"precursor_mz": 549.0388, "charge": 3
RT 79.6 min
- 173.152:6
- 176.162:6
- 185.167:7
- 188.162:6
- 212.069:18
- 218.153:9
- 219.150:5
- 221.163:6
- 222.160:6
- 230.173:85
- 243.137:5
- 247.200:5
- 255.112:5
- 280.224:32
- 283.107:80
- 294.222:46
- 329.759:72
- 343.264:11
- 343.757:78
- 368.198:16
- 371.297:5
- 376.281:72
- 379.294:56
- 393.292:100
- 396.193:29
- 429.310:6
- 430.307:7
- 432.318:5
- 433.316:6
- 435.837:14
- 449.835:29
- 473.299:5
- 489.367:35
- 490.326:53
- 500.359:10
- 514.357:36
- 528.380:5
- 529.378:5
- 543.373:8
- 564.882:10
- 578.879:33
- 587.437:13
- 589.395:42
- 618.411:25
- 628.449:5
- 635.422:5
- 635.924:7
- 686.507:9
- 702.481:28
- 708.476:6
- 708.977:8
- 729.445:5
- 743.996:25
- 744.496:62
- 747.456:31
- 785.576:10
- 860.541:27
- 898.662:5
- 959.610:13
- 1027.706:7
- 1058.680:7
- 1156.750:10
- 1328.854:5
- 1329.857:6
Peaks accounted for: 230.173 whole tag | 243.137 int IE | 294.222 b1++ | 343.757 b2++ | 376.281 y1+ | 393.292 b3++ | 449.835 b4++ | 489.367 y2+ | 514.357 b5++ | 578.879 b6++ | 587.437 b1+ | 618.411 y3+ | 635.422 b7++ | 635.924 b7++ 13C | 686.507 b2+ | 729.445 y4-H2O+ | 747.456 y4+ | 785.576 b3+ | 860.541 y5+ | 898.662 b4+ | 959.610 y6+ | 1027.706 b5+ | 1058.680 y7+ | 1156.750 b6+
Match: [+229.1629]-K[+229.1629]VVIEEIK[+229.1629], confident
PTMs: a TMT 6/10/11-plex tag on the N-terminus, a TMT 6/10/11-plex tag on K1 and a TMT 6/10/11-plex tag on K8; Chemical formula: C68[13C]12H140N13[15N]3O19; Theoretical neutral mass: 1644.0794 Da; Error: +9.2 ppm; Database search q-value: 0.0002; Neutral mass: 1644.095 Da; Order not fixed by the main ion series: none

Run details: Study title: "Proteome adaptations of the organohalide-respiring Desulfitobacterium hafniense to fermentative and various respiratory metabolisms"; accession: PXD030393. Taxonomy: Desulfitobacterium hafniense DCB-2. Enzyme: trypsin. The mass spectrometer used was Orbitrap Fusion Lumos, with HCD as the fragmentation method.